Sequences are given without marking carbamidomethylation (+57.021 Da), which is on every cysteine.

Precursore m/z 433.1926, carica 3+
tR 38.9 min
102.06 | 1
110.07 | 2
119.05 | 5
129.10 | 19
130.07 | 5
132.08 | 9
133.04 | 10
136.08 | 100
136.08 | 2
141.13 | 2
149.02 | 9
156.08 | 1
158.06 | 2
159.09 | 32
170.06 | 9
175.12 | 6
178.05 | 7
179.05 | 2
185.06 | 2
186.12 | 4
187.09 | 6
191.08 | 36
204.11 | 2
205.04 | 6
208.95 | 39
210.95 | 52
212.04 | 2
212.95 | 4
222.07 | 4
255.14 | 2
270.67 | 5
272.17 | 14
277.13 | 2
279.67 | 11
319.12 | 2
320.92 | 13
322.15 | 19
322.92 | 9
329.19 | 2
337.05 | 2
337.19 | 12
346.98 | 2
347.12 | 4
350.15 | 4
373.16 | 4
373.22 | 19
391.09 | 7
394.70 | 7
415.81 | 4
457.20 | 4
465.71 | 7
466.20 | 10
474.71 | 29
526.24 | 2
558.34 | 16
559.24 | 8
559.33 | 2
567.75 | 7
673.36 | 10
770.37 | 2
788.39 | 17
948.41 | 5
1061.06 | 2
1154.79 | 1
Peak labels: 175.12 = y1 +R | 272.17 = y2 +P | 373.22 = y3 +T | 558.34 = y5 +GK | 279.67 = y5²⁺ | 673.36 = y6 +D | 337.19 = y6²⁺ | 788.39 = y7 +N[Deamidated] | 394.70 = y7²⁺ | 474.71 = y8²⁺ +C | 567.75 = y9²⁺ +W | 350.15 = b2 +YW | 255.14 = y2-NH3 | 270.67 = y5-H2O²⁺ | 770.37 = y7-H2O | 465.71 = y8-H2O²⁺ | 466.20 = y8-NH3²⁺ | 559.24 = y9-NH3²⁺ | 322.15 = a2 | 186.12 = internal-GK | 319.12 = internal-WC-CO | 347.12 = internal-WC | 391.09 = internal-CN[Deamidated]D | 133.04 = Imm-C(cam) | 136.08 = Imm-Y | 159.09 = Imm-W
Potential peptides:
1. YWCN[Deamidated]DGKTPR (99%)
Modifications: deamidation on N4
Precursor error: +0.2 ppm
Explained intensity: 56%
Bonds covered: 8 of 9
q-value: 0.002
Measured neutral mass: 1296.556 Da
Residues the ladder does not order: G6-K7

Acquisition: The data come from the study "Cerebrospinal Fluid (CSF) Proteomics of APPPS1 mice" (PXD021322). Source organism: Mus musculus. The study explores proteome changes in the cerebrospinal fluid of APPPS1 transgenic mice, a model of β-amyloidosis, across age and disease. The aim is to relate cerebrospinal fluid protein changes to disease-state microglia signatures. Sample conditions: material: cerebrospinal fluid; time: adult. Enzyme used for proteolysis: trypsin. Instrument: Q Exactive, HCD.